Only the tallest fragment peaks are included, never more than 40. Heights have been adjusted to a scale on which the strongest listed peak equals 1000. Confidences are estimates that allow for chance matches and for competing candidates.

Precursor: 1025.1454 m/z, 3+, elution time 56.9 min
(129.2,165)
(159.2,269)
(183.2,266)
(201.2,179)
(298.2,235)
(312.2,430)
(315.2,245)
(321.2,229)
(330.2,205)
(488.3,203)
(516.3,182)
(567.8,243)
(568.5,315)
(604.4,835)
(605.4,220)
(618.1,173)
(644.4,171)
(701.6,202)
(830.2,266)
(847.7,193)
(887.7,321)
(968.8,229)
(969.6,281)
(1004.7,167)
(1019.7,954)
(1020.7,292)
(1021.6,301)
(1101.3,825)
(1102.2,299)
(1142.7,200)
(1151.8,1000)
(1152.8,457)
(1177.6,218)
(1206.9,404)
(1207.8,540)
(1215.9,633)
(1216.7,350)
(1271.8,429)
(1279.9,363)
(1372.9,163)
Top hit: VTEWQQTYTYDSGIHSGVNTCVPSVSSK
Confidence: high, 99%
Other contenders: n/a
Chemical formula: C133H201N35O47S
Theoretical neutral mass: 3072.4135 Da
Precursor error: +0.3 ppm
Cleavages seen: 14 of 27
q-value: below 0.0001
Source protein: Junction plakoglobin (Jup, Q02257)
Taxon: Mus musculus
Matched peaks:
(129.2,165) y1-H2O
(159.2,269) immonium W
(183.2,266) b2-H2O
(201.2,179) b2
(298.2,235) none
(312.2,430) b3-H2O
(315.2,245) none
(321.2,229) y3
(330.2,205) b3
(488.3,203) a4
(516.3,182) b4
(567.8,243) none
(568.5,315) none
(604.4,835) y6
(605.4,220) y6 13C
(618.1,173) none
(644.4,171) b5
(701.6,202) y14^2
(830.2,266) y17^2
(847.7,193) none
(887.7,321) y18^2
(968.8,229) none
(969.6,281) none
(1004.7,167) y10-NH3
(1019.7,954) y20^2
(1020.7,292) none
(1021.6,301) y10
(1101.3,825) y21^2
(1102.2,299) none
(1142.7,200) y22-H2O^2
(1151.8,1000) y22^2
(1152.8,457) none
(1177.6,218) y12
(1206.9,404) y23-H2O^2
(1207.8,540) none
(1215.9,633) y23^2
(1216.7,350) none
(1271.8,429) none
(1279.9,363) y24^2
(1372.9,163) y25^2

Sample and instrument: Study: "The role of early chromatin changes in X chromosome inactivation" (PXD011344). Sample from Mus musculus. The proteins had been digested by trypsin. Mass spectrometer Orbitrap Fusion, fragmentation HCD. Expect fragment mass errors of up to 0.5 m/z.